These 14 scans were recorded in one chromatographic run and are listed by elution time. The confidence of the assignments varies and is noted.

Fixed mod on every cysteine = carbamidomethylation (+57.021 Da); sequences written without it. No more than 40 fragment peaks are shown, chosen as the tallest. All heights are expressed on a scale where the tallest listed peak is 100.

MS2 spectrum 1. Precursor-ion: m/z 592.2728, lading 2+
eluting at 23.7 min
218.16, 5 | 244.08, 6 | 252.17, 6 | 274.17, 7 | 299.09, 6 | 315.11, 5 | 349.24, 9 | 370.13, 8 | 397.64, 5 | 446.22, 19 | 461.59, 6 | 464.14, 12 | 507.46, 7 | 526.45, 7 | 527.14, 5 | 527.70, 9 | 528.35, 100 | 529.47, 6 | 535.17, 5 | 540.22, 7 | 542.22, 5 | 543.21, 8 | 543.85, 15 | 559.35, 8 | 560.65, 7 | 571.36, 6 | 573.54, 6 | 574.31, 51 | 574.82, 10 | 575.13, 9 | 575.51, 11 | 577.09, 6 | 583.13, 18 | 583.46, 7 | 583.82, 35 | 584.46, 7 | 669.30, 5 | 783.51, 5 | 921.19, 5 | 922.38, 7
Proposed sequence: none found

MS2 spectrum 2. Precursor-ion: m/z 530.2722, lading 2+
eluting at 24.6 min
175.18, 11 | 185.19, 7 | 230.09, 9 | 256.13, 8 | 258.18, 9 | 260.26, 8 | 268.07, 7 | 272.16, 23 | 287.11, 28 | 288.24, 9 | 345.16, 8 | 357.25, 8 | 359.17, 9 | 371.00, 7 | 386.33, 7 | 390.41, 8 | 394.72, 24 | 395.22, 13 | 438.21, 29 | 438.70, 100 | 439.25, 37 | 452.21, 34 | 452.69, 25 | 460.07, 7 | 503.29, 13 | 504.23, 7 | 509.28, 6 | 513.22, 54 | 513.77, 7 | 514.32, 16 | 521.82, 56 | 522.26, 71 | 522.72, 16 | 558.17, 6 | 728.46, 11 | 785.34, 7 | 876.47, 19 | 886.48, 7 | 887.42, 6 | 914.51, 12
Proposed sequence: no reliable match

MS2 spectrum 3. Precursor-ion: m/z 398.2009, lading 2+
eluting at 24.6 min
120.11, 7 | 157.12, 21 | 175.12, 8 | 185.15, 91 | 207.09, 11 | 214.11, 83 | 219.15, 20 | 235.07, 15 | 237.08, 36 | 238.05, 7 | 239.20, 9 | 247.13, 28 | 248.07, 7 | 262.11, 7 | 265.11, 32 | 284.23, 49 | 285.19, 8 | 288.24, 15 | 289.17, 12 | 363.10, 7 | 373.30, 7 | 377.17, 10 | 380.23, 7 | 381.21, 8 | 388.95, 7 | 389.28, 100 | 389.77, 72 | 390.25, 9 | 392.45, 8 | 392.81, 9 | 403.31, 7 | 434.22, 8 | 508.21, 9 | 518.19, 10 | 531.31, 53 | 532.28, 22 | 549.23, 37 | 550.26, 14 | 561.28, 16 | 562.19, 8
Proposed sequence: unassigned

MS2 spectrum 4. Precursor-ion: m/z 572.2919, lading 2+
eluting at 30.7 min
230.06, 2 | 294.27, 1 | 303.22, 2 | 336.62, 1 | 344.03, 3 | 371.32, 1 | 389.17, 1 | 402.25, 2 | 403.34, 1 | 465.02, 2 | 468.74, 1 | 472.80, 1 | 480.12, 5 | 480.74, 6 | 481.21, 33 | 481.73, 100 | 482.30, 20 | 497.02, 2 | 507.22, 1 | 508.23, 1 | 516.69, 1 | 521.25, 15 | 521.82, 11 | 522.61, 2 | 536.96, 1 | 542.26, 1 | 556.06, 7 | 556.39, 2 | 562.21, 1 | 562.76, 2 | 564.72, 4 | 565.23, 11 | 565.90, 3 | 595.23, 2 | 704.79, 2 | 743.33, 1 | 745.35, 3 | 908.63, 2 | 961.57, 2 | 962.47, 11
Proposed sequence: none found

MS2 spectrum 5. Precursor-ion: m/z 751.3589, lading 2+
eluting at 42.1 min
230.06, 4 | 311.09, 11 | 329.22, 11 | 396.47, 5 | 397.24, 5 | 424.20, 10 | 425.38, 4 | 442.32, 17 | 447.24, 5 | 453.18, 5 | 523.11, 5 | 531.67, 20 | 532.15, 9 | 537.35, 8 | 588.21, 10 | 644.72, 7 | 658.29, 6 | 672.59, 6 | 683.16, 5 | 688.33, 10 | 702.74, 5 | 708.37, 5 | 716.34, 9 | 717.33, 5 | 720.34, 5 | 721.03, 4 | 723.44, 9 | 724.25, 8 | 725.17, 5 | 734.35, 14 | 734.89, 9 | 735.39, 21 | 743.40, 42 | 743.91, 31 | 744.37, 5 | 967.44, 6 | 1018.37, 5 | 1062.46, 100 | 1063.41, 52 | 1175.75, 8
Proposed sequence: no confident match

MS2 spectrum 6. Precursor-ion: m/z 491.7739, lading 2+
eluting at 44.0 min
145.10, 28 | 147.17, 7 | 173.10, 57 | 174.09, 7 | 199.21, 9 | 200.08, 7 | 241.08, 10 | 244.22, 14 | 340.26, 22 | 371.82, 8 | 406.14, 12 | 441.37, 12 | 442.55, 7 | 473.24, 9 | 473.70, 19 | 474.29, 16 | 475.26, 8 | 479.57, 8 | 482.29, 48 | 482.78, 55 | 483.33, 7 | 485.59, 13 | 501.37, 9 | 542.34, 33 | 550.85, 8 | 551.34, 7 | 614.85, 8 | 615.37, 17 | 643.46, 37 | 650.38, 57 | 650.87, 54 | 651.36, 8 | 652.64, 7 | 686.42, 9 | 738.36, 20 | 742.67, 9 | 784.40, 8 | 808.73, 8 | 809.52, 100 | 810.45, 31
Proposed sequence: unknown

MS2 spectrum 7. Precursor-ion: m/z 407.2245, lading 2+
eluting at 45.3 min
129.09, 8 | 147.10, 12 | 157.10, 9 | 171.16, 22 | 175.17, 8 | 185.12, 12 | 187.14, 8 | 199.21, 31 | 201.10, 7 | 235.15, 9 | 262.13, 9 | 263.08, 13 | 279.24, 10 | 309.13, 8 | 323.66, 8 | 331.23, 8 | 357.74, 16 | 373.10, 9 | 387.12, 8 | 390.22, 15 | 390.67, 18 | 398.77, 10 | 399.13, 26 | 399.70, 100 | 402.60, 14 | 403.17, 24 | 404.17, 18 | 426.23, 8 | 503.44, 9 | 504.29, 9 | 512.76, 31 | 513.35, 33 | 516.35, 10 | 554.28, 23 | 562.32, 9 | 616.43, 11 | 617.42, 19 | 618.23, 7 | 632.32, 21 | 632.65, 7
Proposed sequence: no confident match

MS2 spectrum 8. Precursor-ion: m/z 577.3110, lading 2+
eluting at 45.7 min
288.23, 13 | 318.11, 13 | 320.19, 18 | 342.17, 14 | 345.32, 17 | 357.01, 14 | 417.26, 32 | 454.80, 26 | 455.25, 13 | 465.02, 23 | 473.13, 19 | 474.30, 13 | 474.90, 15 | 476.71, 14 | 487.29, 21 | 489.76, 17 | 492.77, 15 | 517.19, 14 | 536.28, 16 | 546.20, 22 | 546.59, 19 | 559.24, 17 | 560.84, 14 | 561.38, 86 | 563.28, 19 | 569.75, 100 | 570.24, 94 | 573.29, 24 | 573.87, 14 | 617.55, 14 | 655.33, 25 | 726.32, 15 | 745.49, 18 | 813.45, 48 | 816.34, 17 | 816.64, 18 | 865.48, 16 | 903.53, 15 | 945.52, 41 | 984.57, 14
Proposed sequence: none found

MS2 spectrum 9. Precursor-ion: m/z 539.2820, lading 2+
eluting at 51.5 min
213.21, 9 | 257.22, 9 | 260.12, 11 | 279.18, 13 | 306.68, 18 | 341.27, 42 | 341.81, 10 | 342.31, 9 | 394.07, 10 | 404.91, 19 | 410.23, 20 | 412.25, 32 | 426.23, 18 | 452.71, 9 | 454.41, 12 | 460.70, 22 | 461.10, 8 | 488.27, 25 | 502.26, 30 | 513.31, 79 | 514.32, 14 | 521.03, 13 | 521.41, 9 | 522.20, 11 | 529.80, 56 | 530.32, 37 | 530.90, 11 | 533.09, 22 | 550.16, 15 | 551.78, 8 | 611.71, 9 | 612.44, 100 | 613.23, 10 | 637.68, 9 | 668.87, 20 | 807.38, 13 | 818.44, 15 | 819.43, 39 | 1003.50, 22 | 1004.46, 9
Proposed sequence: not identified

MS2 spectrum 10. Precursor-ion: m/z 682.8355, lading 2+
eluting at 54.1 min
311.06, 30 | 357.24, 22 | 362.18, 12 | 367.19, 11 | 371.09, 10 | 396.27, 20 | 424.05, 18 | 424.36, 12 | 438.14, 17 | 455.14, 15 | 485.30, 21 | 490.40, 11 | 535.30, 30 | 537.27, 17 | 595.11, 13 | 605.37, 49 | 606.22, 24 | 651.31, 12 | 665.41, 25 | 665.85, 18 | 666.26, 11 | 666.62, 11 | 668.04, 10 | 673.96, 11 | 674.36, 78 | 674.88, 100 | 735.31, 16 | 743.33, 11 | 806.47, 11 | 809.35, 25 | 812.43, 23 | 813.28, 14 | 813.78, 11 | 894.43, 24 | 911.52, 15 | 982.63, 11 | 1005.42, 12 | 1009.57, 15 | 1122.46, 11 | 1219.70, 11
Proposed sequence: no confident match

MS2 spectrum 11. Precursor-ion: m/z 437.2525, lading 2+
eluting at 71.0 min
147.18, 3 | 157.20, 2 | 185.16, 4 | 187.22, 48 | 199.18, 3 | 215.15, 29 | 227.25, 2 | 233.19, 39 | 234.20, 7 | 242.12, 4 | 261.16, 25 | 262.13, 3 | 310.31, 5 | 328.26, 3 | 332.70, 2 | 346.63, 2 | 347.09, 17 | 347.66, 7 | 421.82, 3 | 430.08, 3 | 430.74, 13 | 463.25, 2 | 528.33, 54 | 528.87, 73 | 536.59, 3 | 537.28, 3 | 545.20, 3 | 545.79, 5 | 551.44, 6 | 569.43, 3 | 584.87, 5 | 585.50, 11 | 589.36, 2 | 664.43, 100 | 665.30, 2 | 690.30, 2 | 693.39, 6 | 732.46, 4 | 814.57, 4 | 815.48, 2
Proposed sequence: no reliable match

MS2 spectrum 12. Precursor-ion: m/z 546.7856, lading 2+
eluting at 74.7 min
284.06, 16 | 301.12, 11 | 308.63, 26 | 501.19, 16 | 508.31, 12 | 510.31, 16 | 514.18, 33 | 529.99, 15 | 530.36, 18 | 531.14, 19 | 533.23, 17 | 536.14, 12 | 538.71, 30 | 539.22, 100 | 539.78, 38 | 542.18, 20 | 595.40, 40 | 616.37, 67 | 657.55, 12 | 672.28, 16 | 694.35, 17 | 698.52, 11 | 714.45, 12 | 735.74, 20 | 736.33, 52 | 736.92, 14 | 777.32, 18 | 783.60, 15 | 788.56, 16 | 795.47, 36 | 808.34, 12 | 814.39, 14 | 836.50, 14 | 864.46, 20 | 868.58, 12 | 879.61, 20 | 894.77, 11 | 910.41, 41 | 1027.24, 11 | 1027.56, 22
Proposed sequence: no peptide assigned

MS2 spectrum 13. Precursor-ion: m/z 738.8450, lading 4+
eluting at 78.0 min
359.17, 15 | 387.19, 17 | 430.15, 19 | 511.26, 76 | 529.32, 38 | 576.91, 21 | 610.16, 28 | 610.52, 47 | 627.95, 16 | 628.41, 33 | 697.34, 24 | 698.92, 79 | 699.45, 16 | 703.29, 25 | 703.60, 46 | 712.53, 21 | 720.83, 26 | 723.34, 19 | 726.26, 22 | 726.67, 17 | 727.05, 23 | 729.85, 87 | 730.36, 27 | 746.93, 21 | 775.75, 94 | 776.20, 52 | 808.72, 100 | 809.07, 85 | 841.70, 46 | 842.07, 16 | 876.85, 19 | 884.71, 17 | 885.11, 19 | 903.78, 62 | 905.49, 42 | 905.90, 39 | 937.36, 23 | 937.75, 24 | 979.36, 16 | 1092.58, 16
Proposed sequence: AATGEVVSAEDLGGADLHCGSSGVTDHLAR
ID confidence: high, 90%
Modifications: only the fixed ones; Monoisotopic mass: 2951.3679 Da; Bond coverage: 12 of 29
Peak assignments:
m/z 359.17: y3
m/z 430.15: b5
m/z 511.26: b6-H2O
m/z 529.32: b6
m/z 628.41: b7
m/z 697.34: b8-H2O
m/z 698.92: y13^2+
m/z 712.53: y6
m/z 723.34: y21^3+
m/z 746.93: y22^3+
m/z 775.75: y23^3+
m/z 808.72: y24^3+
m/z 841.70: y25^3+
m/z 876.85: y17^2+
m/z 885.11: y26^3+
m/z 905.49: y18^2+
m/z 937.75: y28^3+

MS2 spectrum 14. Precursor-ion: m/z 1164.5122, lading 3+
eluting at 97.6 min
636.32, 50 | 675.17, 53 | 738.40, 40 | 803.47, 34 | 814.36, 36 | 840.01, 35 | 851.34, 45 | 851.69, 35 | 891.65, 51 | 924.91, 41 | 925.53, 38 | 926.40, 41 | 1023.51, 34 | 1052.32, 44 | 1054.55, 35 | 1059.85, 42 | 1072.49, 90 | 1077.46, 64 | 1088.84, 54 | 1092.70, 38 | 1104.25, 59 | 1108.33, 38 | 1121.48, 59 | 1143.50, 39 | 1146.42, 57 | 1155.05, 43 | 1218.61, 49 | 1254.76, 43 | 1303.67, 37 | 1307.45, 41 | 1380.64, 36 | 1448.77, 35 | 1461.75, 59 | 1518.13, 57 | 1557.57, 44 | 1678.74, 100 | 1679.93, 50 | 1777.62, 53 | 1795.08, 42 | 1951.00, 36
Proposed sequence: none found

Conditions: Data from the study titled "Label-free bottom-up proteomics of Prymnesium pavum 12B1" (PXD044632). Organism of origin: Prymnesium parvum. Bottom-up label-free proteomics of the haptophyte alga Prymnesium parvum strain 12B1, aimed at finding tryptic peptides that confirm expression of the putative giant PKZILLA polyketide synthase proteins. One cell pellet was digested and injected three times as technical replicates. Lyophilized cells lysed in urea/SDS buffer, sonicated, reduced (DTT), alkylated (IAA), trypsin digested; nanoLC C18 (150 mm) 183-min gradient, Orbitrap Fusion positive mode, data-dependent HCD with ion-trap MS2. Recorded for this sample: strain: 12B1; material: lyophilized cell pellet; extract: tryptic peptides (urea/SDS lysate). Proteins were proteolysed with trypsin. Fragmentation: CID; instrument: Orbitrap Fusion. Fragments were measured at unit resolution, so match them within 0.5 m/z.